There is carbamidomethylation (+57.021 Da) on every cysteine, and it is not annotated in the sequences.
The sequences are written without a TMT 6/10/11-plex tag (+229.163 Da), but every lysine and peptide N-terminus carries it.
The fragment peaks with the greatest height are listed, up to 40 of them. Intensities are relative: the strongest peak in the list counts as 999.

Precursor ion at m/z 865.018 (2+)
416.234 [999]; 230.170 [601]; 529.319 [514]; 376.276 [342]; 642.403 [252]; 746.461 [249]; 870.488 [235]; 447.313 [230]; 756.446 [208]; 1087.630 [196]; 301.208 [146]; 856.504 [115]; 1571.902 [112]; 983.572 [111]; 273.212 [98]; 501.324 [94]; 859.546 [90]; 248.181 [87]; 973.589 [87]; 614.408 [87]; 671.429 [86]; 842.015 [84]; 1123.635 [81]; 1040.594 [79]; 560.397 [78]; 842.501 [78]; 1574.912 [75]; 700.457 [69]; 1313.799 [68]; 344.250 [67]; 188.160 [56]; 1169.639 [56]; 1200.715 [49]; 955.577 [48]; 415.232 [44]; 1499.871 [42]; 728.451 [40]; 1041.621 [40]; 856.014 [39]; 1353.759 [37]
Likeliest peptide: ADLINNLGT[Formyl]IAK 0.90
Mods: formylation on T9 | Elemental formula: C71[13C]8H135N17[15N]2O23 | Theoretical neutral mass: 1728.0187 Da | Backbone bonds with an ion: 11 of 11 | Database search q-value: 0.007 | Order taken from the database: none
Peak annotations: {"230.170": "whole tag", "273.212": "a1", "301.208": "b1", "376.276": "y1", "416.234": "b2", "447.313": "y2", "501.324": "a3", "529.319": "b3", "560.397": "y3", "614.408": "a4", "642.403": "b4", "671.429": "y4-H2O", "728.451": "y5-H2O", "746.461": "y5", "756.446": "b5", "856.014": "precursor-H2O++", "856.504": "precursor-NH3++", "859.546": "y6", "870.488": "b6", "955.577": "y7-H2O", "973.589": "y7", "983.572": "b7", "1040.594": "b8", "1087.630": "y8", "1169.639": "b9", "1200.715": "y9", "1313.799": "y10", "1353.759": "b11"}

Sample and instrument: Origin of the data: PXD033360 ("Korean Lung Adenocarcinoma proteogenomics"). Sample origin: Homo sapiens. The sample: material: lung tissue; clinical group: never-smoker lung adenocarcinoma without EGFR or ALK alteration; extract: tryptic peptides, high-pH reversed-phase fraction, global proteome; fraction: 20. Proteins were subjected to digestion with trypsin. Note that the data were acquired on Q Exactive with HCD fragmentation.